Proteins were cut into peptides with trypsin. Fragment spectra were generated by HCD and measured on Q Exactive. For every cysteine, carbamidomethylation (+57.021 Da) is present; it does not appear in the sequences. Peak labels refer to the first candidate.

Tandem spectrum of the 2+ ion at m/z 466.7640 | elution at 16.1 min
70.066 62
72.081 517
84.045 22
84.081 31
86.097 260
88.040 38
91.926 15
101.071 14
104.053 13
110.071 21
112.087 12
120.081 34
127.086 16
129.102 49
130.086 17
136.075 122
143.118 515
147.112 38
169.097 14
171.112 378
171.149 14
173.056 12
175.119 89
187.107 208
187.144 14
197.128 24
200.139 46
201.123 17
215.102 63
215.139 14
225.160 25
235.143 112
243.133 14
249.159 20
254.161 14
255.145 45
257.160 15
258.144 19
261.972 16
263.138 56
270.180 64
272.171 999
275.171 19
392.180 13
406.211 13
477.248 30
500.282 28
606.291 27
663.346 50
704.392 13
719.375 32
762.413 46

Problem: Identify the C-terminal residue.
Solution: Arginine (R)

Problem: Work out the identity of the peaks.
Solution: 175.12 y1, 272.17 y2, 500.28 y4, 663.35 y5, 762.41 y6, 171.11 b2, 270.18 b3, 254.16 y2-H2O, 255.15 y2-NH3, 143.12 a2, 235.14 internal VY-CO, 263.14 internal VY, 392.18 internal YLD, 70.07 immonium P, 72.08 immonium V, 86.10 immonium L/I, 88.04 immonium D, 112.09 immonium R-NH3, 136.08 immonium Y

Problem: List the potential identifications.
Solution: {"AVVYLDPR": "high"}

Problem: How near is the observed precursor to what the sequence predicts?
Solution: m/z calculated: 466.7636. Resulting error: +0.8 ppm.

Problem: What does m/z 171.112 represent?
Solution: That peak, m/z 171.112, is b2: the first 2 residues (AV), charge 1+.